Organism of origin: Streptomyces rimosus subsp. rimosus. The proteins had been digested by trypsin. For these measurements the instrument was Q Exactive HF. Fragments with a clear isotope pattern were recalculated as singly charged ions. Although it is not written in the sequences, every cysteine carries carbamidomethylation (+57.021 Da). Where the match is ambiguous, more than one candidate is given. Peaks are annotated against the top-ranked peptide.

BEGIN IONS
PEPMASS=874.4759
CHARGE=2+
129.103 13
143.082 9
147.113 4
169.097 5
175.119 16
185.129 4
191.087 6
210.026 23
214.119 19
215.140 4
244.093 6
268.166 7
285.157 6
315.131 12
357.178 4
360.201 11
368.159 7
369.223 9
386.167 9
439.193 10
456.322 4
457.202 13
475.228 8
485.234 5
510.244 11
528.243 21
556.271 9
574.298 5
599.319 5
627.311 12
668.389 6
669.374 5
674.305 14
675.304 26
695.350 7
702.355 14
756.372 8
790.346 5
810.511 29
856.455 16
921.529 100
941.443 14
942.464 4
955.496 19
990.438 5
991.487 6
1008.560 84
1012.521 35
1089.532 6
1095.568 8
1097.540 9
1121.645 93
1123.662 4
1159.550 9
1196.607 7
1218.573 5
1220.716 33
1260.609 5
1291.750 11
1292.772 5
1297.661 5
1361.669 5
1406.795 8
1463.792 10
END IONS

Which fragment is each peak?
| m/z | ion |
|---|---|
| 175.12 | y1 +R |
| 668.39 | y6 |
| 921.53 | y9 +PGV |
| 1008.56 | y10 +S |
| 1121.65 | y11 +L |
| 1220.72 | y12 +V |
| 1291.75 | y13 +A |
| 1463.79 | y15 +GD |
| 143.08 | b2 +AA |
| 214.12 | b3 +A |
| 285.16 | b4 +A |
| 457.20 | b6 +GD |
| 528.24 | b7 +A |
| 627.31 | b8 +V |
| 439.19 | b6-H2O |
| 599.32 | a8 |
| 244.09 | AGD internal |
| 315.13 | AAGD internal |

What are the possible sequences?
AAAAGDAVLSPGVTGHVVR
Posterior probability: 99%

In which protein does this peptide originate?
Transcriptional regulatory protein LiaR (liaR7, A0ABY3Z0N4), residues 128 to 146.

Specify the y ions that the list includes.
y1, y6, y9, y10, y11, y12, y13 and y15.